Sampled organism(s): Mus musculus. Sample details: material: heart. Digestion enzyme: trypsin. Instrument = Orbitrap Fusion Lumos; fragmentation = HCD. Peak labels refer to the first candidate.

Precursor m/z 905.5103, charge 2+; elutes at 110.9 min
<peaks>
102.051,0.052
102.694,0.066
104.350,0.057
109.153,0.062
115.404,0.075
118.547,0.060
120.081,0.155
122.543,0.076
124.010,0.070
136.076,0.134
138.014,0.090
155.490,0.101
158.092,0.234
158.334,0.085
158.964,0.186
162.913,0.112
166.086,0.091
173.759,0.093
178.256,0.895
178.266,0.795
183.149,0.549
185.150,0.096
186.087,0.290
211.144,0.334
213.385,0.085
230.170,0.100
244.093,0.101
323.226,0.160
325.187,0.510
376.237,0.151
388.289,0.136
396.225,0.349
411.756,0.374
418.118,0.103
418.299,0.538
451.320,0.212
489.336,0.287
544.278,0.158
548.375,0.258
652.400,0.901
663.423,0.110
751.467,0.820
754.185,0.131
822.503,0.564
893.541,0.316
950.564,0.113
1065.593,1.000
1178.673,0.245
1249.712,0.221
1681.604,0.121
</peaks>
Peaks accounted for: 120.081 [imm(F)]; 136.076 [imm(Y)]; 158.092 [internal NA-CO]; 166.086 [y1]; 183.149 [internal PI-CO]; 186.087 [internal NA]; 211.144 [internal PI]; 244.093 [internal AGD]; 325.187 [internal PIN]; 396.225 [internal APIN]; 418.299 [b1]; 489.336 [b2]; 544.278 [y5-NH3]; 652.400 [b3]; 751.467 [b4]; 822.503 [b5]; 893.541 [b6]; 950.564 [b7]; 1065.593 [b8]; 1178.673 [b9]; 1249.712 [b10]
Top candidate: [TMTpro]-LAYVAAGDLAPINAF 0.99
Mods: a TMTpro tag on the N-terminus | Molecular formula: C79[13C]7H133N17[15N]2O23 | Calculated monoisotopic mass: 1808.9997 Da | Precursor error: +3.5 ppm | Explained intensity: 62% | Backbone bonds with an ion: 11 of 14 | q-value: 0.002 | Species: Mus musculus | Measured neutral mass: 1809.006 Da